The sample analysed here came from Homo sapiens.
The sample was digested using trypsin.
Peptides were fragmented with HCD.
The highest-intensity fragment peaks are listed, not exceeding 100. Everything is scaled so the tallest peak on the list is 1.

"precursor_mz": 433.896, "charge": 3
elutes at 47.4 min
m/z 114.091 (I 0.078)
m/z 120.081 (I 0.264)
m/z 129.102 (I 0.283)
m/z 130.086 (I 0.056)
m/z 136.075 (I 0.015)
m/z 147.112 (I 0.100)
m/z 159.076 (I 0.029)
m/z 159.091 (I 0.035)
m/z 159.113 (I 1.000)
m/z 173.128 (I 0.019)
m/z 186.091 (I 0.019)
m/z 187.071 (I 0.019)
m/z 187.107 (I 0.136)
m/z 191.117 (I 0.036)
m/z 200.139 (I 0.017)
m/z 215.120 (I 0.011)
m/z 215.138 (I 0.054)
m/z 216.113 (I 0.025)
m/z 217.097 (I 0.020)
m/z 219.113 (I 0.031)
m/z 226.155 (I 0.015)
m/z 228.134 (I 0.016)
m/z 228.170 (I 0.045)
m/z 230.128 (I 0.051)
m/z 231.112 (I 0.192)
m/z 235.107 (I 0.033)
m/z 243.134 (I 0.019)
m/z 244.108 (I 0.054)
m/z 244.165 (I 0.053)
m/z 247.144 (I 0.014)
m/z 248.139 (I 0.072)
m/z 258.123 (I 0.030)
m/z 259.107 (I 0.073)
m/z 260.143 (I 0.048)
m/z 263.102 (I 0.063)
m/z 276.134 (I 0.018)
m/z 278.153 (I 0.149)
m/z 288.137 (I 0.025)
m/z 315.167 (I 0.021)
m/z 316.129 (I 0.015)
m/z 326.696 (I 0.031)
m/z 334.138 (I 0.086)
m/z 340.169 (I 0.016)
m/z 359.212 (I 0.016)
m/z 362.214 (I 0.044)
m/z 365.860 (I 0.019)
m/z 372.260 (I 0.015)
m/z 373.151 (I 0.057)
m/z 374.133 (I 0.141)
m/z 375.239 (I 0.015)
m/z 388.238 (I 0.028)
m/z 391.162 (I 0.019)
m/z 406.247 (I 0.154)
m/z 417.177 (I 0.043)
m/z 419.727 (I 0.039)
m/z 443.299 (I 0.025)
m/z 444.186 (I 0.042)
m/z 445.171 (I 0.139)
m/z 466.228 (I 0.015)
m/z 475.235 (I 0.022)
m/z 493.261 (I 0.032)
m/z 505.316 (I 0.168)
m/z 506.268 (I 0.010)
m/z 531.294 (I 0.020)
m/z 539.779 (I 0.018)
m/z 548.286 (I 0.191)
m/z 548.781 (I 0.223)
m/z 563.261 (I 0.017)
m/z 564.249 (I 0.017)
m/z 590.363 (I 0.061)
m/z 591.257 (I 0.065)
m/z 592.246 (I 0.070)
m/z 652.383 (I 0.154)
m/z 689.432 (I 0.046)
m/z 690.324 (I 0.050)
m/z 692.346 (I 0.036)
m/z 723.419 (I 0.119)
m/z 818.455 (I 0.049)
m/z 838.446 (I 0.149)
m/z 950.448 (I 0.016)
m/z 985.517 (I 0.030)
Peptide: SVQFDAFVKMK
Posterior probability: 99%
Monoisotopic mass: 1298.6693 Da
Share of listed intensity explained: 69%
Bond coverage: 9 of 10
Protein: Leucine-rich repeats and immunoglobulin-like domains protein 1 (LRIG1, Q96JA1)
Location: 420-430
Residues the ladder does not order: S1-V2
Ion assignments:
120.081  F immonium
129.102  y1-18
130.086  y1-17
147.112  y1
159.076  int(DA-28)
159.113  a2
187.071  int(DA)
187.107  b2
191.117  int(AF-28)
200.139  int(VQ-28)
219.113  int(AF)
228.134  int(VQ)
228.170  int(VK)
235.107  int(FD-28)
247.144  int(FV)
248.139  int(QF-28)
260.143  y2-18
263.102  int(FD)
276.134  int(QF)
278.153  y2
315.167  b3
326.696  y5(2+)
334.138  int(FDA)
359.212  int(VKM)
362.214  y6(2+)
375.239  int(FVK)
388.238  y3-18
391.162  int(QFD)
406.247  y3
419.727  y7(2+)
493.261  y8(2+)
505.316  y4
548.286  y9-18(2+)
548.781  y9-17(2+)
652.383  y5
723.419  y6
838.446  y7
985.517  y8